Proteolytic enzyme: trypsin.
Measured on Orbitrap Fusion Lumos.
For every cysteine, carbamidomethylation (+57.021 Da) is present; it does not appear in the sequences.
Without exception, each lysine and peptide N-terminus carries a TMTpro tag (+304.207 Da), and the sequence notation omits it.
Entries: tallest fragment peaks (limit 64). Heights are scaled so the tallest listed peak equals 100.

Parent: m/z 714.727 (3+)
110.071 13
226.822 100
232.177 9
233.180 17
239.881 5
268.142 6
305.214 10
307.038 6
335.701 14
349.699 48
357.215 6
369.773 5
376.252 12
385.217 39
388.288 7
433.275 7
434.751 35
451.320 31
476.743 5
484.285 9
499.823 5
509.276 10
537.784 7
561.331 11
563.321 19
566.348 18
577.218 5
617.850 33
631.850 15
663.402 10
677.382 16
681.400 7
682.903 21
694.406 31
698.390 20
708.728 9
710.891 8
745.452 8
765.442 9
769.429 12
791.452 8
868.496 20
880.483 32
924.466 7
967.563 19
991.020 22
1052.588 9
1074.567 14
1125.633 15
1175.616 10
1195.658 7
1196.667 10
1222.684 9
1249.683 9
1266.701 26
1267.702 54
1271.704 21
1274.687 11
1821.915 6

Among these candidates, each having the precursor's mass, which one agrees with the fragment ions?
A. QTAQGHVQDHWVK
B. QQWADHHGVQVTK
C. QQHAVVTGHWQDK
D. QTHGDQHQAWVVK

C - QQHAVVTGHWQDK.

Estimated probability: 99%
Ion assignments:
| m/z | ion |
|---|---|
| 110.071 | Imm-H |
| 305.214 | cleaved tag |
| 349.699 | b3(2+) |
| 357.215 | int. VVTG |
| 385.217 | b4(2+) |
| 433.275 | b1 |
| 434.751 | b5(2+) |
| 451.320 | y1 |
| 484.285 | b6(2+) |
| 509.276 | y5(2+) |
| 537.784 | y6(2+) |
| 561.331 | b2 |
| 563.321 | b8(2+) |
| 566.348 | y2 |
| 631.850 | b9(2+) |
| 677.382 | y3-NH3 |
| 694.406 | y3 |
| 698.390 | b3 |
| 708.728 | precursor-H2O(3+) |
| 769.429 | b4 |
| 868.496 | b5 |
| 880.483 | y4 |
| 967.563 | b6 |
| 1074.567 | y6 |
| 1125.633 | b8 |
| 1175.616 | y7 |
| 1274.687 | y8 |